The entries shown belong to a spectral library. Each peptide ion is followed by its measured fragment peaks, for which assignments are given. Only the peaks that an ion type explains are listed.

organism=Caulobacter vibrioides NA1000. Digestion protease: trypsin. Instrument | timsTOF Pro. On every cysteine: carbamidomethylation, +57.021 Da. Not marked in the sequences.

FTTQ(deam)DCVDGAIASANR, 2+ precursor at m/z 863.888
  231.110;41 (b2-H2O)
  289.157;9 (y2)
  332.158;16 (b3-H2O)
  360.203;39 (y3)
  447.232;100 (y4)
  461.203;13 (b4-H2O)
  518.274;17 (y5)
  631.357;41 (y6)
  689.306;22 (y13^2)
  702.389;9 (y7)
  754.273;10 (b6)
  759.408;15 (y8)
  790.356;14 (y15^2)
  856.419;16 (y9-H2O)
  874.442;19 (y9)
  968.360;31 (b8)
  973.507;35 (y10)
  1133.544;21 (y11)
  1191.507;8 (b11-H2O)
Posterior probability: 0.98

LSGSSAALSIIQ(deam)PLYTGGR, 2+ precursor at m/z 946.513
  289.159;21 (y3)
  414.196;11 (b5-H2O)
  432.207;15 (b5)
  485.233;13 (b6-H2O)
  503.244;29 (b6)
  556.267;33 (b7-H2O)
  574.279;34 (b7)
  649.327;11 (y6-NH3)
  659.365;12 (a8)
  669.354;21 (b8-H2O)
  687.363;62 (b8)
  756.388;23 (b9-H2O)
  763.405;74 (y7)
  774.424;9 (y15^2)
  869.472;34 (b10-H2O)
  887.477;31 (b10)
  892.448;52 (y8)
  1005.532;100 (y9)
  1118.620;21 (y10)
  1205.649;48 (y11)
  1318.729;10 (y12)
Posterior probability: 0.99

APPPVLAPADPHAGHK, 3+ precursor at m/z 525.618
  235.116;3 (int(PH))
  275.145;3 (y5^2)
  284.122;1 (int(PAD))
  294.182;1 (int(PPV))
  306.154;1 (int(PHA))
  341.188;3 (y3)
  363.175;2 (int(PHAG))
  381.248;7 (int(PVLA))
  391.234;1 (int(PPPV))
  403.183;1 (int(HAGH))
  407.263;12 (int(PPVL))
  412.225;8 (y4)
  478.297;11 (int(PPVLA))
  504.316;3 (int(PPPVL))
  548.290;1 (y11-H2O^2)
  549.285;9 (y5)
  549.338;2 (int(PVLAPA))
  575.352;7 (b6)
  589.275;2 (int(PADPHA))
  646.339;19 (y6)
  646.349;30 (y13-H2O^2)
  695.377;2 (y14-NH3^2)
  761.372;4 (y7)
  832.405;4 (y8)
  911.442;4 (y9-H2O)
  929.456;31 (y9)
  929.510;6 (b10)
  1000.491;15 (y10)
  1113.576;10 (y11)
  1309.707;5 (y13)
  1388.731;11 (y14-H2O)
  1406.750;100 (y14)
  1503.803;21 (y15)
Posterior probability: 0.99

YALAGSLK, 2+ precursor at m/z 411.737
  235.108;8 (b2)
  256.162;4 (int(ALA))
  258.142;7 (int(GSL))
  260.193;12 (y2)
  330.175;6 (b3-H2O)
  386.238;18 (y4-H2O)
  404.248;27 (y4)
  457.275;10 (y5-H2O)
  475.285;58 (y5)
  588.367;100 (y6)
  659.405;93 (y7)
Posterior probability: 0.99

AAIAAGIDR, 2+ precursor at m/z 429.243
  290.144;3 (y2)
  313.184;1 (int(IAAG))
  386.204;2 (y3-NH3)
  403.226;18 (y3)
  443.223;2 (y4-NH3)
  460.249;4 (y4)
  513.275;6 (y5-H2O)
  514.259;6 (y5-NH3)
  531.286;44 (y5)
  585.297;7 (y6-NH3)
  602.324;100 (y6)
  698.381;7 (y7-NH3)
  715.408;49 (y7)
  786.444;7 (y8)
Posterior probability: 0.99